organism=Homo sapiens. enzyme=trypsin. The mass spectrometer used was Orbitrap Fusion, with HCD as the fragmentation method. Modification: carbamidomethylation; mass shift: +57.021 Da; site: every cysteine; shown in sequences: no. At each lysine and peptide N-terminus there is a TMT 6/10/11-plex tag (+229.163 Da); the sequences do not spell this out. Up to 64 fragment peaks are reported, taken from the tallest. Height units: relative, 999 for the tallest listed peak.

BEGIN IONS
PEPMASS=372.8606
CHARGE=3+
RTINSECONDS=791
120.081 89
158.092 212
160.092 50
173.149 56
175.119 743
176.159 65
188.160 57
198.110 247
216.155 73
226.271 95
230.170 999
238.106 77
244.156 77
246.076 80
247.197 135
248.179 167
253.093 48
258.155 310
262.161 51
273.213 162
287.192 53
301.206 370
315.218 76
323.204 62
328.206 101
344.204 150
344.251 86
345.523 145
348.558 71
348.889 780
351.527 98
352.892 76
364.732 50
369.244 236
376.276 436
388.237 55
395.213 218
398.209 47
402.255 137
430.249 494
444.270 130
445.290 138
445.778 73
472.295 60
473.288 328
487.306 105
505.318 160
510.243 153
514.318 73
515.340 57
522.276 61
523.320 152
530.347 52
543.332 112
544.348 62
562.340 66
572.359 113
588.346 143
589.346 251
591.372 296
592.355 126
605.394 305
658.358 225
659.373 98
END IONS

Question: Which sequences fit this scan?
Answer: AELDHM[Oxidation]R
Match confidence: 0.98

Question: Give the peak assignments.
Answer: 175.119 y1+, 301.206 b1+, 430.249 b2+, 543.332 b3+, 658.358 b4+, 398.209 b5++, 158.092 y1-NH3+, 258.155 y2-CH4SO+, 395.213 y3-CH4SO+, 510.243 y4-CH4SO+, 273.213 a1+, 402.255 a2+, 515.340 a3+, 351.527 precursor-CH4SO+++, 230.170 intact tag

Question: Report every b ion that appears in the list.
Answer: b1, b2, b3, b4 and b5.

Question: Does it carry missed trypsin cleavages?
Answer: Missed cleavages: none.